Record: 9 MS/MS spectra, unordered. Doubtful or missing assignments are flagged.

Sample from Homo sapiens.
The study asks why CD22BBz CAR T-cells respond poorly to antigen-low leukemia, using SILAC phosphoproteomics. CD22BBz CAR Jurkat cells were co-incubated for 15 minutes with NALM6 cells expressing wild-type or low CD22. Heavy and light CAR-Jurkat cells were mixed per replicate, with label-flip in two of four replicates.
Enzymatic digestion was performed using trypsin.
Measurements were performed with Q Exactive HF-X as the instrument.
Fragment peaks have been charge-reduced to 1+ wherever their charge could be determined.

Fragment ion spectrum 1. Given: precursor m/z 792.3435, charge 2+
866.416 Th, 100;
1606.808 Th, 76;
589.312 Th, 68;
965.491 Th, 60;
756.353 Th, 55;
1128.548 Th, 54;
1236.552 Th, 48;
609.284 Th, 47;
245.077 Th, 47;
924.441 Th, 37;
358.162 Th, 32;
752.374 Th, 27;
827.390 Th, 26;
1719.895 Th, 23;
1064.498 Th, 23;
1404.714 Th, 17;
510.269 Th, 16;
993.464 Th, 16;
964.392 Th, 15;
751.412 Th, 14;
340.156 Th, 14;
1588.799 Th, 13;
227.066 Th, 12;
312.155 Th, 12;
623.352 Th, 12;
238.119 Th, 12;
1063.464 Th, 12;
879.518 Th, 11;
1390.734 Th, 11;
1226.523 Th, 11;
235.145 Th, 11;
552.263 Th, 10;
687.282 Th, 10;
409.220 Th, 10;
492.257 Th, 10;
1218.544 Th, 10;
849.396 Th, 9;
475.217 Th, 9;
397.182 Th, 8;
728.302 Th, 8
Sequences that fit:
  EDIYVNYPT(ph)FSR (0.90)
  EDIYVNYPTFS(ph)R (0.05)
Positional isomers that this scan does not fully resolve.
Bonds covered: 6 of 11
Observed mass: 1582.672 Da
Assigned peaks for the first candidate:
* 227.07 = b2-H2O
* 245.08 = b2
* 340.16 = b3-H2O
* 358.16 = b3
* 409.22 = y3
* 492.26 = y4-H3PO4
* 589.31 = y5-H3PO4
* 687.28 = y5
* 752.37 = y6-H3PO4
* 866.42 = y7-H3PO4
* 964.39 = y7
* 965.49 = y8-H3PO4
* 1063.46 = y8
* 1128.55 = y9-H3PO4
* 1226.52 = y9

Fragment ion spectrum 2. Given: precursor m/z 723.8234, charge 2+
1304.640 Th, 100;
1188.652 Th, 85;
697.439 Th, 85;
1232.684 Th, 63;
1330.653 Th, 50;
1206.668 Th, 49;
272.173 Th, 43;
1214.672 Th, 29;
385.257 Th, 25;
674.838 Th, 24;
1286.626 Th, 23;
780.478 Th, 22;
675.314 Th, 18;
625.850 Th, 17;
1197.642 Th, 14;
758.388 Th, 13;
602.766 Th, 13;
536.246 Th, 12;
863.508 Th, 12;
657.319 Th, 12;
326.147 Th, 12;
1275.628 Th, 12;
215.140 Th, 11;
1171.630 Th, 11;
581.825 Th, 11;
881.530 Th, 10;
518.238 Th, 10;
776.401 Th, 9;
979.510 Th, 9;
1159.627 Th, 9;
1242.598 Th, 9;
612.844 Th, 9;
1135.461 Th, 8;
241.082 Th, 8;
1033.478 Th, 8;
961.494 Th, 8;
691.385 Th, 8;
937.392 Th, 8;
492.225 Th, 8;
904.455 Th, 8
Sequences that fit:
  TS(ph)AQTT(ph)PSKIPR (0.45)
  T(ph)SAQTT(ph)PSKIPR (0.35)
Positional isomers that this scan does not fully resolve.
Observed mass: 1445.632 Da
Assigned peaks for the first candidate:
* 272.17 = y2
* 385.26 = y3
* 674.84 = prec-H3PO4^2
* 697.44 = y6
* 780.48 = y7-H3PO4
* 881.53 = y8-H3PO4
* 961.49 = y8-H2O
* 979.51 = y8

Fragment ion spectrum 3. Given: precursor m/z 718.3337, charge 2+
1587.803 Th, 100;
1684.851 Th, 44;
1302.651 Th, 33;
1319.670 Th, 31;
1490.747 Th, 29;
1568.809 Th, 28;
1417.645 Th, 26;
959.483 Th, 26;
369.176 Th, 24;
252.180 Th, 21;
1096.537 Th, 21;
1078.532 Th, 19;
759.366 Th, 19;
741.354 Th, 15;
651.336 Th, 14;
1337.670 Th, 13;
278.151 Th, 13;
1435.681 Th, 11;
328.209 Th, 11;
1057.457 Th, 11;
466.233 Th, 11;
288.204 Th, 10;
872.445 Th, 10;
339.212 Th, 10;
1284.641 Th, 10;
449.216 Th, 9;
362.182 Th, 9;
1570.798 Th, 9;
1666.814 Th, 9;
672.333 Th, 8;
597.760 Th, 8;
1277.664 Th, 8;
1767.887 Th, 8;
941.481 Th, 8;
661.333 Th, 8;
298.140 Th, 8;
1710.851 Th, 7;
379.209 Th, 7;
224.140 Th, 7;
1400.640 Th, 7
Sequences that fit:
  QLHSLSS(ph)ADELR (0.75)
  QLHSLS(ph)SADELR (0.20)
Positional isomers that this scan does not fully resolve.
Observed mass: 1434.653 Da
Assigned peaks for the first candidate:
* 224.14 = b2-H2O
* 288.20 = y2
* 362.18 = b3-NH3
* 379.21 = b3
* 449.22 = b4-NH3
* 597.76 = y10^2
* 672.33 = y6-H3PO4
* 759.37 = y7-H3PO4
* 872.45 = y8-H3PO4
* 959.48 = y9-H3PO4
* 1057.46 = y9
* 1096.54 = y10-H3PO4

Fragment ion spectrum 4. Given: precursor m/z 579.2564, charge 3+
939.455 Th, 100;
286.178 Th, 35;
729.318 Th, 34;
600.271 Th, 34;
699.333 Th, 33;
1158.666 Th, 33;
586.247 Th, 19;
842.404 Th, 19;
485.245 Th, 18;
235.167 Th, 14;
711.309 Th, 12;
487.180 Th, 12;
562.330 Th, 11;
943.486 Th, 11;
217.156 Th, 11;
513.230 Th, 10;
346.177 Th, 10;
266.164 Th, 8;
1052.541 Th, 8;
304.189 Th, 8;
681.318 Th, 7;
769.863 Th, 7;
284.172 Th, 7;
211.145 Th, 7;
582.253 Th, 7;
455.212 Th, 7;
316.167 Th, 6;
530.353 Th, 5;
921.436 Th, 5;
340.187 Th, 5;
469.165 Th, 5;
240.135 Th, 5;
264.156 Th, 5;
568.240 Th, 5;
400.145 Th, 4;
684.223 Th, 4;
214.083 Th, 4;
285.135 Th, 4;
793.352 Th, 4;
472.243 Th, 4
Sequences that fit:
  VSGS(ph)SGELPLEDGGSHK (0.40)
  VSGSS(ph)GELPLEDGGSHK (0.30)
  VS(ph)GSSGELPLEDGGSHK (0.30)
Positional isomers that this scan does not fully resolve.
Observed mass: 1734.747 Da
Assigned peaks for the first candidate:
* 211.15 = int. LP
* 266.16 = y2-H2O
* 284.17 = y2
* 340.19 = int. ELP
* 455.21 = int. PLED
* 485.25 = y5
* 582.25 = y6-H2O
* 586.25 = b7-H3PO4
* 600.27 = y6
* 684.22 = b7
* 699.33 = b8-H3PO4
* 711.31 = y7-H2O
* 729.32 = y7
* 769.86 = y16-H3PO4^2
* 842.40 = y8
* 921.44 = y9-H2O
* 939.46 = y9
* 1052.54 = y10

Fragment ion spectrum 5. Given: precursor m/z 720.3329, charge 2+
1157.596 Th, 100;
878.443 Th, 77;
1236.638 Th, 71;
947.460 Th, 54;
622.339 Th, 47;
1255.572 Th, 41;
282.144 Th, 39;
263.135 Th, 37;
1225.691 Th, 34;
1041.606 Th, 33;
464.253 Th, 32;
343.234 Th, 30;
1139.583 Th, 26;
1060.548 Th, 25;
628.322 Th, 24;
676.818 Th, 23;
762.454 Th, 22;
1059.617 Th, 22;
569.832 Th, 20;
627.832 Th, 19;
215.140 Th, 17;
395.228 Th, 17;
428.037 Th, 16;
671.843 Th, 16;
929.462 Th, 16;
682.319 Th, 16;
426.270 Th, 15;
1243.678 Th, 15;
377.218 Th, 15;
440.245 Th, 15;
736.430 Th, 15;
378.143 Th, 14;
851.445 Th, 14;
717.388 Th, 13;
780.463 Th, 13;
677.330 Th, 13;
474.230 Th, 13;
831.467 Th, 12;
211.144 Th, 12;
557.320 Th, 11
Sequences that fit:
  SPPLS(ph)PVGTT(ph)PVK (0.95)
Bonds covered: 7 of 12
Observed mass: 1438.651 Da
Assigned peaks:
* 211.14 = int. PL
* 282.14 = b3
* 343.23 = y3
* 377.22 = b4-H2O
* 378.14 = int. PLS(ph)
* 395.23 = b4
* 426.27 = y4-H3PO4
* 464.25 = b5-H3PO4
* 474.23 = y9-H3PO4^2
* 627.83 = y12-H3PO4^2
* 676.82 = y12^2
* 682.32 = y6
* 717.39 = b8-H3PO4
* 780.46 = y8-H3PO4
* 878.44 = y8
* 947.46 = y9-H3PO4
* 1060.55 = y10-H3PO4
* 1157.60 = y11-H3PO4
* 1255.57 = y11

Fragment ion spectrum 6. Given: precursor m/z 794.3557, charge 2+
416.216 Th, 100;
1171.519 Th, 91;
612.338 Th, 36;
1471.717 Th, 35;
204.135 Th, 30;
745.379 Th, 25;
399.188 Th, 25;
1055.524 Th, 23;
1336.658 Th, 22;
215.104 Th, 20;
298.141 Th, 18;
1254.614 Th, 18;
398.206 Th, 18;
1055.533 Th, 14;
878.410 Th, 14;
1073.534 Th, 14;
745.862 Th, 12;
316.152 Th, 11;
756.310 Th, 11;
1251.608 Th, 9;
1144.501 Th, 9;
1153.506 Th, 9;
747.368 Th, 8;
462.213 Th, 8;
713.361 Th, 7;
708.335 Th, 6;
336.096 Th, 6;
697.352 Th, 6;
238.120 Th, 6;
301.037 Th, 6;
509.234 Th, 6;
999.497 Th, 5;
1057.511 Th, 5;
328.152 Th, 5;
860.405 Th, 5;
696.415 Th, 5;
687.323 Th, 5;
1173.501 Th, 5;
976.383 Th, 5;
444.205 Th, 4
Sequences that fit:
  DVTTPGHST(ph)PVPDGK (0.65)
  DVTTPGHS(ph)TPVPDGK (0.35)
Positional isomers that this scan does not fully resolve.
Observed mass: 1586.697 Da
Assigned peaks for the first candidate:
* 204.14 = y2
* 215.10 = b2
* 298.14 = b3-H2O
* 316.15 = b3
* 398.21 = y4-H2O
* 399.19 = b4-H2O
* 416.22 = y4
* 612.34 = y6
* 708.34 = b7
* 745.38 = prec-H3PO4^2
* 878.41 = b9-H3PO4
* 976.38 = b9
* 1073.53 = y11-H3PO4
* 1153.51 = y11-H2O
* 1171.52 = y11

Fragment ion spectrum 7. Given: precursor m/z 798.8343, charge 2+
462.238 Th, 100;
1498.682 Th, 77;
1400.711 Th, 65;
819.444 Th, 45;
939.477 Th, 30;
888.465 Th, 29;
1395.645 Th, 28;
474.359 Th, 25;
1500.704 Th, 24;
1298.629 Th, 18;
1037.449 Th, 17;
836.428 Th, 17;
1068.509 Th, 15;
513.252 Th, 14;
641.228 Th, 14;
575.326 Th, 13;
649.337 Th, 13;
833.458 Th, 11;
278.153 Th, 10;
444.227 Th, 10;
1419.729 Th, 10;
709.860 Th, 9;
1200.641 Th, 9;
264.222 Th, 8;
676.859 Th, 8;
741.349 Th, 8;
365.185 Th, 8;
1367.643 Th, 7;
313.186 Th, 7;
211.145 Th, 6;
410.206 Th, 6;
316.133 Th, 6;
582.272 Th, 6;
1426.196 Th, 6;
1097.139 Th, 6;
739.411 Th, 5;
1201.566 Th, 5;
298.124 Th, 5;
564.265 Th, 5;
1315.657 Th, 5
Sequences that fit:
  MS(ph)PSKS(ph)PFLPSMK (0.98)
Bonds covered: 7 of 12
Observed mass: 1595.654 Da
Assigned peaks:
* 211.15 = int. LP
* 278.15 = y2
* 298.12 = b3-H3PO4
* 313.19 = int. PSK
* 316.13 = int. PSM
* 365.19 = y3
* 444.23 = y4-H2O
* 462.24 = y4
* 513.25 = b5-H3PO4
* 575.33 = y5
* 819.44 = y7
* 888.47 = y8-H3PO4
* 1037.45 = b9-H3PO4
* 1200.64 = y11-H3PO4
* 1201.57 = y10
* 1298.63 = y11
* 1367.64 = y12-H3PO4

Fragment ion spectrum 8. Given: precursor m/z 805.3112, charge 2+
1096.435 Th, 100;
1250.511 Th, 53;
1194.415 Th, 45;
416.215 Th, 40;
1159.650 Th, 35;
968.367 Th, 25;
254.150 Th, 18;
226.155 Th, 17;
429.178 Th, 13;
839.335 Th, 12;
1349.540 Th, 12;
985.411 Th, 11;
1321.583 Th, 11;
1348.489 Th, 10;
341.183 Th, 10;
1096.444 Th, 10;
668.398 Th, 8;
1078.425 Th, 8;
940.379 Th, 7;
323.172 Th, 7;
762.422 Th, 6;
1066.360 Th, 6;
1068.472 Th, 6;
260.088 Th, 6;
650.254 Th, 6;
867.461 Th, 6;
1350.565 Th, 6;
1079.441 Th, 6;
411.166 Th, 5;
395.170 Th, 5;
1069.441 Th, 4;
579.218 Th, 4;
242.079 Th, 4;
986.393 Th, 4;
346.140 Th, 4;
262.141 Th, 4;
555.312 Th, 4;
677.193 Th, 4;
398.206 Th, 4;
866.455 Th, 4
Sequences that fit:
  (pyro)-QFSTAS(ph)DHEQPGVSG (0.50)
  (pyro)-QFST(ph)ASDHEQPGVSG (0.35)
Positional isomers that this scan does not fully resolve.
Observed mass: 1608.608 Da
Assigned peaks for the first candidate:
* 242.08 = b2-NH3
* 254.15 = int. PGV
* 262.14 = y3
* 341.18 = int. PGVS
* 346.14 = b3
* 395.17 = int. HEQ
* 398.21 = y5-H2O
* 416.22 = y5
* 429.18 = b4-H2O
* 839.34 = b8-H3PO4
* 1066.36 = b9
* 1096.44 = b10-H3PO4
* 1194.42 = b10
* 1250.51 = b12-H3PO4
* 1348.49 = b12

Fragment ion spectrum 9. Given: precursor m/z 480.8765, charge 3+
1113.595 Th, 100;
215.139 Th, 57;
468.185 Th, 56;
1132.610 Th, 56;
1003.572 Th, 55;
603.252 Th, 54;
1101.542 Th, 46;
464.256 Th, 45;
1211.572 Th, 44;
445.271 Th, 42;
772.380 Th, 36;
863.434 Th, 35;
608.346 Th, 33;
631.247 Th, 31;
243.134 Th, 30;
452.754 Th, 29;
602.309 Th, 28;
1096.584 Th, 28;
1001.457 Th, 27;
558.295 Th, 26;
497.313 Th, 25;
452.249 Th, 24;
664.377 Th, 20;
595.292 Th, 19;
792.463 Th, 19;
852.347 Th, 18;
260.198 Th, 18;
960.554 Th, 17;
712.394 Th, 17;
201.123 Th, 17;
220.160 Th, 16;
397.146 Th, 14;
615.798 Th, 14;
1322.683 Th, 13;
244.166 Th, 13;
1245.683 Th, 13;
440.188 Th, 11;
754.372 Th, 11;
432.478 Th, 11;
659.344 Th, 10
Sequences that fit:
  SDHGAYSQS(ph)PAIK (0.90)
Bonds covered: 5 of 12
Observed mass: 1439.608 Da
Assigned peaks:
* 260.20 = y2
* 397.15 = b4
* 440.19 = a5
* 468.19 = b5
* 497.31 = y5-H3PO4
* 595.29 = y5
* 603.25 = a6
* 631.25 = b6
* 712.39 = y7-H3PO4